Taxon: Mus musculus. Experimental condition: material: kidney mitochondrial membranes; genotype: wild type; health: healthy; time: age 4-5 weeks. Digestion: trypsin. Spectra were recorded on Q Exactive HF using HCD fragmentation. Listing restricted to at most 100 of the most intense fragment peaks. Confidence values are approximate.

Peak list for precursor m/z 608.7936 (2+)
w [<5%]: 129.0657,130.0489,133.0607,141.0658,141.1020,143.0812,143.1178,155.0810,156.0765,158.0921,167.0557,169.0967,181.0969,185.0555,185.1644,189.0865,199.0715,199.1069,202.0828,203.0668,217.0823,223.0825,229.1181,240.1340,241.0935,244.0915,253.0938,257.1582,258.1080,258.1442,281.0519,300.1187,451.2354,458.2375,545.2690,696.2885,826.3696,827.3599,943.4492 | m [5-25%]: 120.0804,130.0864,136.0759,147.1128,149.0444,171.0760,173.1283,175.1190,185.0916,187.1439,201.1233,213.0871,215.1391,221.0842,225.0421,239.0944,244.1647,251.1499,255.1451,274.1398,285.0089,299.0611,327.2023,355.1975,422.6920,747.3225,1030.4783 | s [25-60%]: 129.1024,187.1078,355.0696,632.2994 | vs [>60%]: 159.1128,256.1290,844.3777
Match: SVSVPDSSGPER - 99%
Mods: none
Molecular formula: C49H81N15O21
Calculated mass: 1215.5731 Da
Mass error: -0.4 ppm
Explained intensity: 63%
Bonds covered: 8 of 11
From protein: Heterogeneous nuclear ribonucleoprotein K (Hnrnpk, P61979)
Species: Mus musculus
Cleavage: one end was not made by the enzyme
Residues whose order the peaks leave open: S1-V2, G9-E11
Peak identities: 175.1190 -> y1 | 458.2375 -> y4 | 545.2690 -> y5 | 632.2994 -> y6 | 747.3225 -> y7 | 844.3777 -> y8 | 422.6920 -> y8^2 | 943.4492 -> y9 | 1030.4783 -> y10 | 187.1078 -> b2 | 274.1398 -> b3 | 158.0921 -> y1-17 | 826.3696 -> y8-18 | 827.3599 -> y8-17 | 169.0967 -> b2-18 | 256.1290 -> b3-18 | 355.1975 -> b4-18 | 159.1128 -> a2 | 155.0810 -> int GP | 185.0555 -> int DS-18 | 185.0916 -> int PD-28 | 203.0668 -> int DS | 213.0871 -> int PD | 300.1187 -> int PDS